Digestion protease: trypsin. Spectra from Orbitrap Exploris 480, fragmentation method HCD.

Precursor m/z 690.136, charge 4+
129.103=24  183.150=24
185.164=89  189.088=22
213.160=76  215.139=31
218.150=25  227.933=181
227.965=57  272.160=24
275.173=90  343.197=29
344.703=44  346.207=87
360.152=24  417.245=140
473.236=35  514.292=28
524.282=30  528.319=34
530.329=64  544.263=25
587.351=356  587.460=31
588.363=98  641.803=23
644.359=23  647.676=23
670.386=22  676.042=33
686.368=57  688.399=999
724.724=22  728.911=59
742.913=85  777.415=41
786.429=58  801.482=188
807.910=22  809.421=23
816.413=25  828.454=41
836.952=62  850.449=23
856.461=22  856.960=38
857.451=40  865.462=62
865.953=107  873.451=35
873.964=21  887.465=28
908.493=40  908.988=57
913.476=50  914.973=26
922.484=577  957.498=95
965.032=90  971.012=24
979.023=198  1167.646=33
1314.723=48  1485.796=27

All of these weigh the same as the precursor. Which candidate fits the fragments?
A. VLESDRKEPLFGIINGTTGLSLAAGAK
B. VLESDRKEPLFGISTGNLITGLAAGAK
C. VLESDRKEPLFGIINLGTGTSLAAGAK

VLESDRKEPLFGISTGNLITGLAAGAK, candidate B. How many b and y ions match? 14 for A, 22 for B and 14 for C.

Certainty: 0.99
Annotation:
- 129.103: y1-H2O
- 185.164: a2
- 189.088: int(ST)
- 213.160: b2
- 215.139: int(IT)
- 218.150: y2
- 272.160: int(ITG)
- 275.173: y3
- 343.197: int(TGLA)
- 344.703: y8++
- 346.207: y4
- 360.152: int(STGN)
- 417.245: y5
- 528.319: int(PLFGI)
- 530.329: y6
- 544.263: b5
- 587.351: y7
- 670.386: y8-H2O
- 686.368: b12++
- 688.399: y8
- 742.913: b13++
- 777.415: b14-H2O++
- 786.429: b14++
- 801.482: y9
- 828.454: b7
- 836.952: b15++
- 856.461: b16-H2O++
- 856.960: b16-NH3++
- 865.462: b16++
- 913.476: b17-H2O++
- 922.484: b17++
- 957.498: b8
- 979.023: b18++
- 1167.646: b10
- 1314.723: b11